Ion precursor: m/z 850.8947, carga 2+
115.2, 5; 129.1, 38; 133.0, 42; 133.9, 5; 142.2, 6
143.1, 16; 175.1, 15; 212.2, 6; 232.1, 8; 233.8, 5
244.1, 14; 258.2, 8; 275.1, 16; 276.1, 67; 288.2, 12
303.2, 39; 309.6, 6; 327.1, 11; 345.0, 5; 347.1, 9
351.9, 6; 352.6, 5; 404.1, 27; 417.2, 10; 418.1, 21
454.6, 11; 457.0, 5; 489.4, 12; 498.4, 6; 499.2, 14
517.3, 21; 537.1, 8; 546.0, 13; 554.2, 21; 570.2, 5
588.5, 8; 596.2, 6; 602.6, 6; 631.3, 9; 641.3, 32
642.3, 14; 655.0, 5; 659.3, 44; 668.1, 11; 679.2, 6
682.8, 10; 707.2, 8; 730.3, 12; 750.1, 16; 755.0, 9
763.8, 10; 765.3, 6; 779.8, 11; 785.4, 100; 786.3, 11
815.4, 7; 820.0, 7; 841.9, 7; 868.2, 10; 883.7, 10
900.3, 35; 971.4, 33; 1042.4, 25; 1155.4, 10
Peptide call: AAC[Carbamidomethyl]DKLAADC[Carbamidomethyl]AHELR - 0.99
Monoisotopic mass: 1699.7770 Da
Mass error: -1.3 ppm
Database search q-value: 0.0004
Fragment annotation:
- y1, 175.1
- y2, 288.2
- y3, 417.2
- y4, 554.2
- y6, 785.4
- y7, 900.3
- y8, 971.4
- y9, 1042.4
- y10, 1155.4
- y13++, 779.8
- y14++, 815.4
- b2, 143.1
- b3, 303.2
- b4, 418.1
- b6, 659.3
- b7, 730.3
- b14++, 763.8
- b6-H2O, 641.3
- a2, 115.2
- a3, 275.1
- a6, 631.3
- parent-H2O++, 841.9
- y6 M+1, 786.3

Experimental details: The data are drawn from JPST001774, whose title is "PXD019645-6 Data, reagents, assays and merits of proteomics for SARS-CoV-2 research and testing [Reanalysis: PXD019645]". The digesting enzyme was trypsin. Note that the instrument was Orbitrap Fusion Lumos. MS2 resolution: low (0.5 m/z tolerance).